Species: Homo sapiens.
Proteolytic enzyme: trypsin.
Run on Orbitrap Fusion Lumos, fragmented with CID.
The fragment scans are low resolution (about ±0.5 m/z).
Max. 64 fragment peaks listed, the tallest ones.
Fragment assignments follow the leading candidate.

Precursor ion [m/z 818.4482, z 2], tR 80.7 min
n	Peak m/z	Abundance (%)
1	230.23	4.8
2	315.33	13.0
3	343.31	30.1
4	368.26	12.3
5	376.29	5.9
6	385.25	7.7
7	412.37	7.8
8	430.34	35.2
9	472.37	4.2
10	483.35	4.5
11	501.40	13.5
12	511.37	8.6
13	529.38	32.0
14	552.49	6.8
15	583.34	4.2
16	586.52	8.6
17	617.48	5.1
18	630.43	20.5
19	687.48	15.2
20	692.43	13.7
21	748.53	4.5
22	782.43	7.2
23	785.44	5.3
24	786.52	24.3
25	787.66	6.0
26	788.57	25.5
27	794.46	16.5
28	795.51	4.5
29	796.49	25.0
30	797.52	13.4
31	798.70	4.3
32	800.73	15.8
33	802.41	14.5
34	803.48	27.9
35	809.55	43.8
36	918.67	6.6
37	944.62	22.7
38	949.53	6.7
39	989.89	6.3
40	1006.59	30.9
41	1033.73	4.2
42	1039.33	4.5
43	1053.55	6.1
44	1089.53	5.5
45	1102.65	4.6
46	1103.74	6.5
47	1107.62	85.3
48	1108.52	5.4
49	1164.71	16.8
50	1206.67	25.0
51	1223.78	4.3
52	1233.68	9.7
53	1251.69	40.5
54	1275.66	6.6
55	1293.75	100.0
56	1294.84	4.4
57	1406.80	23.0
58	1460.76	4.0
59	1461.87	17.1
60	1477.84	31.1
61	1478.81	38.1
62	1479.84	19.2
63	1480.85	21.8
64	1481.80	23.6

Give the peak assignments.
- 385.25: y3 +PIR
- 472.37: y4 +S
- 692.43: y6 +YG
- 949.53: y8 +EQ
- 1006.59: y9 +G
- 1107.62: y10 +T
- 1206.67: y11 +V
- 1293.75: y12 +S
- 343.31: b1 +[+229.1629]-L
- 430.34: b2 +S
- 630.43: b4 +VT
- 687.48: b5 +G
- 944.62: b7 +EQ
- 1164.71: b9 +YG
- 1251.69: b10 +S
- 1461.87: b12 +PI
- 368.26: y3-17
- 802.41: y7-18
- 803.48: y7-17
- 1275.66: y12-18
- 412.37: b2-18
- 1233.68: b10-18
- 315.33: a1
- 501.40: a3
- 788.57: a6
- 1223.78: a10
- 511.37: b3-18 or y5-18
- 529.38: y5 or b3
- 809.55: prec-18(2+)
- 1108.52: y10 isotope
- 1294.84: y12 isotope

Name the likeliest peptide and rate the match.
[+229.1629]-LSVTGEQYGSPIR
Match confidence: 99%

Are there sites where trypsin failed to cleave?
No.

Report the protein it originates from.
Stromal cell-derived factor 2-like protein 1 (SDF2L1, Q9HCN8), residues 171 to 183.